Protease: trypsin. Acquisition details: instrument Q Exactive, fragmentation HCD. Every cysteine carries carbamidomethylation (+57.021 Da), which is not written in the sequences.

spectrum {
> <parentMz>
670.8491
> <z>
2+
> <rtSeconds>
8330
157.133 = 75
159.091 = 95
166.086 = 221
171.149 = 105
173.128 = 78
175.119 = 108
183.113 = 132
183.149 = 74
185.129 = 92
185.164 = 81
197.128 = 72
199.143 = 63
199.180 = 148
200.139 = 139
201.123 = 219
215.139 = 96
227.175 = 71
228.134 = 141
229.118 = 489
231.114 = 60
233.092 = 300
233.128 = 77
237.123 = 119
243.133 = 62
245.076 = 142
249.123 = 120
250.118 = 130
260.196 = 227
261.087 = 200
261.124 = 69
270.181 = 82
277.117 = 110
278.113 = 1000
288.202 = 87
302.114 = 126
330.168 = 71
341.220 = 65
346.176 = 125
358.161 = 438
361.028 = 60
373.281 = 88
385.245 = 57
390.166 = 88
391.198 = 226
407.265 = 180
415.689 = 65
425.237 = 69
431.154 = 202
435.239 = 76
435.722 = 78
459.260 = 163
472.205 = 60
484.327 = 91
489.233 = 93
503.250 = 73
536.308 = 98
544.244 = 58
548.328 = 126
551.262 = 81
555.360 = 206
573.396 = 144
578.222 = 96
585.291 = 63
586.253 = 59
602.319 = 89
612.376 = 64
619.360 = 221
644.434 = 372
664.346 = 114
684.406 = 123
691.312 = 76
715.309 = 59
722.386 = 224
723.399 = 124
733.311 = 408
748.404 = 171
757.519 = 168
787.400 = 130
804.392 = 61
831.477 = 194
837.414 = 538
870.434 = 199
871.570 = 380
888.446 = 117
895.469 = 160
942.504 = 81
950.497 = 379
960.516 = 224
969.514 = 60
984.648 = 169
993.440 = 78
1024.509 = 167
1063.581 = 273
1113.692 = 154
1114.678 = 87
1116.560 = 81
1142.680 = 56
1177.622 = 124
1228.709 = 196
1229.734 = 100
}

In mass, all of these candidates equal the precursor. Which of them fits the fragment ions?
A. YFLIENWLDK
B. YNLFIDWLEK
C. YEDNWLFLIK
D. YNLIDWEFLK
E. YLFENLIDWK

(D)
Per candidate, the matched b and y ions number 2 for A, 5 for B, 3 for C, 10 for D and 1 for E.

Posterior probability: 99%
Fragment annotation:
260.196: y2
407.265: y3
536.308: y4
722.386: y5
837.414: y6
950.497: y7
1063.581: y8
1177.622: y9
278.113: b2
391.198: b3
261.087: b2-NH3
250.118: a2
341.220: internal-NLI
431.154: internal-DWE
544.244: internal-IDWE
578.222: internal-DWEF
159.091: immonium W